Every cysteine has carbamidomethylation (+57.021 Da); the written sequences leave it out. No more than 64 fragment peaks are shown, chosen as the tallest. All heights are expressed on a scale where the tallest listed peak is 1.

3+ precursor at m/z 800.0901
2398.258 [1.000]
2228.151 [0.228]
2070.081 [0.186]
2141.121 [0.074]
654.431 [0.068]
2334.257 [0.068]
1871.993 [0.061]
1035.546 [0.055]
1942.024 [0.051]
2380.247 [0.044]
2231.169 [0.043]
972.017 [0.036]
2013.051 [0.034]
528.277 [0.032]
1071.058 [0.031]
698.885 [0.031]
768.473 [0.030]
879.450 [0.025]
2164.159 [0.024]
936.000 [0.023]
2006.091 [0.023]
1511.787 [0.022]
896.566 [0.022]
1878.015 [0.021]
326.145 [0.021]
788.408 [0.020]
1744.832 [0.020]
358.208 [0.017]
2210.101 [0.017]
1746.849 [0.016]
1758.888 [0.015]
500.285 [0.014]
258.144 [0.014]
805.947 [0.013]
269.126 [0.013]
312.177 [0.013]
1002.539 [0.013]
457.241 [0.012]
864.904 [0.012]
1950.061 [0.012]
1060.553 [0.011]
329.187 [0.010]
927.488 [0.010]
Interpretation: GISAGAALM[+15.9949]VDRDNDKNPVVALR (prob. 99%)
Mods: oxidation on M9 | Formula: C100H172N32O34S | Matched intensity: 84% | Protein match: DNA-directed RNA polymerase subunit omega (rpoZ, B8H618) | Position in protein: 29-51 | Neutral mass: 2397.248 Da | Order not shown by the fragments: G1-I2, R12-D15, P18-R23
Ion assignments:
654.43: y6
768.47: y7
896.57: y8
698.89: y12 2+
1511.79: y13
805.95: y14 2+
879.45: y15 2+
936.00: y16 2+
1942.02: y17
2013.05: y18
2070.08: y19
1035.55: y19 2+
2141.12: y20
1071.06: y20 2+
2228.15: y21
258.14: b3
329.19: b4
457.24: b6
528.28: b7
788.41: b9
1744.83: b17
927.49: y16-NH3 2+
1878.02: y17-CH4SO
2006.09: y19-CH4SO
2164.16: y21-CH4SO
2210.10: y21-H2O
500.29: a7
2398.26: prec

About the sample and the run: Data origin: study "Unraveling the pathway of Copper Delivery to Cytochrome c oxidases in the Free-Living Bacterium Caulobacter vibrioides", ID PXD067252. The specimen is from Caulobacter vibrioides NA1000. The sample: strain: NA1000; material: whole cells. The sample was digested using trypsin. The mass spectrometer used for acquisition was timsTOF Pro.